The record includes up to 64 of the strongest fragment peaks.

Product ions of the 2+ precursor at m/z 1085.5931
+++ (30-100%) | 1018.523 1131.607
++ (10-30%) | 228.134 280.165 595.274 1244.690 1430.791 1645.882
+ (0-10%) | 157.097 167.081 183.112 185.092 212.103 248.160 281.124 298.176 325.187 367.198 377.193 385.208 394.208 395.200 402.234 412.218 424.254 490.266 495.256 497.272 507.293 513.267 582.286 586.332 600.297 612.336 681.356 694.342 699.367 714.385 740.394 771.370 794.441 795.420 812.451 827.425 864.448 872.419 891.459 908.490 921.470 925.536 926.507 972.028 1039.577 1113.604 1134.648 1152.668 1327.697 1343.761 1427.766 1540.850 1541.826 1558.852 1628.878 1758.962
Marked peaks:
y2 +TK	248.160
y5 +SME	595.274
y6 +V	694.342
y8 +GL	864.448
y9 +G	921.470
y10 +P	1018.523
y11 +L	1131.607
y12 +I	1244.690
y13 +V	1343.761
y14 +S	1430.791
y15 +Q	1558.852
y16 +S	1645.882
y17 +L	1758.962
y19^2 +PS	972.028
b2 +LN	228.134
b3 +P	325.187
b4 +S	412.218
b6 +LS	612.336
b7 +Q	740.394
b8 +S	827.425
b10 +VI	1039.577
b11 +L	1152.668
y11-18	1113.604
y15-18	1540.850
y15-17	1541.826
b4-18	394.208
b5-18	507.293
b9-18	908.490
b11-18	1134.648
internal PS-28	157.097
internal PS-18	167.081
internal PS	185.092
internal NP	212.103
internal PSL-18	280.165
internal PSL	298.176
internal PSLS	385.208
internal PGGLV	424.254
internal PSLSQ	513.267
internal PSLSQS	600.297
Shortlist:
  LNPSLSQSVILPGGLVSMETK	confident
Modified residues: none
Molecular formula: C95H164N24O31S
Calculated monoisotopic mass: 2169.1715 Da
Precursor mass error: +0.1 ppm
Share of listed intensity explained: 79%
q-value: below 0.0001

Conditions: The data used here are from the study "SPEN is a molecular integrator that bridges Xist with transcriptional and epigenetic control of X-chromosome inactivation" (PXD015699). Material from Mus musculus was analysed. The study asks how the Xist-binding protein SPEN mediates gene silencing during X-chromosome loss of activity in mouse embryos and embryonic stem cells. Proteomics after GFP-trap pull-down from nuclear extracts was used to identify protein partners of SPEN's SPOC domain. Sample details: material: nuclear extract; extract: GFP-trap immunoprecipitate. For digestion, trypsin was used. Acquisition details: instrument Q Exactive HF-X, fragmentation HCD.